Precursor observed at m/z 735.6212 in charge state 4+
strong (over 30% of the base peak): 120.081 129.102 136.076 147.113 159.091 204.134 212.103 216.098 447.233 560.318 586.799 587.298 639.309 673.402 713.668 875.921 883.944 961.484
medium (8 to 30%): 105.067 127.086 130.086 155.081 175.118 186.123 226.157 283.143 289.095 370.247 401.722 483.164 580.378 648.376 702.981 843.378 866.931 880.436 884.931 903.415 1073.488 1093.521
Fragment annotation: 147.11 (y1); 204.13 (y2); 447.23 (y4); 560.32 (y5); 673.40 (y6); 961.48 (y8); 586.80 (y10²⁺); 370.25 (b3); 580.38 (b5); 883.94 (b15²⁺); 129.10 (y1-H2O); 130.09 (y1-NH3); 186.12 (y2-H2O); 212.10 (internal NP); 289.10 (internal C[Carbamidomethyl]Q); 159.09 (immonium W); 587.30 (y10²⁺ isotope)
Proposed peptide: KIQPLPLKNDC[Carbamidomethyl]SEENPNC[Carbamidomethyl]QILGWGK via the M+1 peak
Confidence: strong, 90%
Modified residues: carbamidomethylation on C11 and carbamidomethylation on C18
Matched intensity: 60%
Bonds covered: 9 of 24
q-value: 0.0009
Neutral mass: 2938.456 Da (M+1 peak)
Residues the ladder does not order: K1-Q3, P4-L5, P6-N15, P16-N17, C18-Q19, G22-W23

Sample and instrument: organism=Mus musculus. The study explores proteome changes in the cerebrospinal fluid of APPPS1 transgenic mice, a model of β-amyloidosis, across age and disease. The aim is to relate cerebrospinal fluid protein changes to disease-state microglia signatures. Conditions of this sample: material: cerebrospinal fluid; time: adult. Protease for the digest: trypsin. Acquisition details: instrument Q Exactive, fragmentation HCD.